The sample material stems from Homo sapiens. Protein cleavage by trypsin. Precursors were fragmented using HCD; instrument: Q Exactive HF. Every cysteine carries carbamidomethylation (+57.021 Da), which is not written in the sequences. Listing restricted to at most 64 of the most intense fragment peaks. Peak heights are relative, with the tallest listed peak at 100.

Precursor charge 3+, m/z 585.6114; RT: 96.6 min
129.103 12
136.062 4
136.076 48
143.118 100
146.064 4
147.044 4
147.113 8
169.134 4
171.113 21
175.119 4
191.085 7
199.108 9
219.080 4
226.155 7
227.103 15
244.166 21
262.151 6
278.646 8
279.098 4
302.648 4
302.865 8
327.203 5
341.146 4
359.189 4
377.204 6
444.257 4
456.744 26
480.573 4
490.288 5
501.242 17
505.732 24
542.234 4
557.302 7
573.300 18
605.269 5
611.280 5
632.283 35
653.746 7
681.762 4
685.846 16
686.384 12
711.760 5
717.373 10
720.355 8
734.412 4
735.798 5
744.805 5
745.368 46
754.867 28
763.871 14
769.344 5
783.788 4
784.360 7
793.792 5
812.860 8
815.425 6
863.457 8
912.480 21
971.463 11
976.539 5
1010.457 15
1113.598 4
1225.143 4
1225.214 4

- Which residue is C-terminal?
  R, arginine.

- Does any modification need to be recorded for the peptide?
  Yes, this peptide carries phosphorylation on S11.

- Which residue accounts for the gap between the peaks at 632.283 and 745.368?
  The spacing comes out at 113.085. That corresponds to leucine or isoleucine (L/I), residue mass 113.084.

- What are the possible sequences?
  TRQDMLPEIES[Phospho]LSR - 0.95

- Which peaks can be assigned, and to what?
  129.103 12 ?
136.062 4 ?
136.076 48 ?
143.118 100 ?
146.064 4 ?
147.044 4 ?
147.113 8 ?
169.134 4 ?
171.113 21 ?
175.119 4 y1
191.085 7 ?
199.108 9 ?
219.080 4 ?
226.155 7 ?
227.103 15 ?
244.166 21 ?
262.151 6 y2
278.646 8 ?
279.098 4 ?
302.648 4 ?
302.865 8 ?
327.203 5 ?
341.146 4 ?
359.189 4 ?
377.204 6 ?
444.257 4 y4-H3PO4
456.744 26 y8-H3PO4^2+
480.573 4 ?
490.288 5 ?
501.242 17 b4
505.732 24 y8^2+
542.234 4 y4
557.302 7 ?
573.300 18 y5-H3PO4
605.269 5 ?
611.280 5 ?
632.283 35 b5
653.746 7 ?
681.762 4 ?
685.846 16 ?
686.384 12 y6-H3PO4
711.760 5 ?
717.373 10 a6
720.355 8 ?
734.412 4 ?
735.798 5 ?
744.805 5 ?
745.368 46 b6
754.867 28 ?
763.871 14 ?
769.344 5 ?
783.788 4 ?
784.360 7 y6
793.792 5 ?
812.860 8 ?
815.425 6 y7-H3PO4
863.457 8 ?
912.480 21 y8-H3PO4
971.463 11 b8
976.539 5 ?
1010.457 15 y8
1113.598 4 ?
1225.143 4 ?
1225.214 4 ?

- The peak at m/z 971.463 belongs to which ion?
  Ion b8 is the peak at m/z 971.463: the first 8 residues (TRQDMLPE), charge 1+.

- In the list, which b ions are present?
  b4, b5, b6 and b8.

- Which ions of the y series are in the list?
  y1, y2, y4, y6 and y8.

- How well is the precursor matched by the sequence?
  A theoretical m/z of 585.6096 puts the error at +3.1 ppm.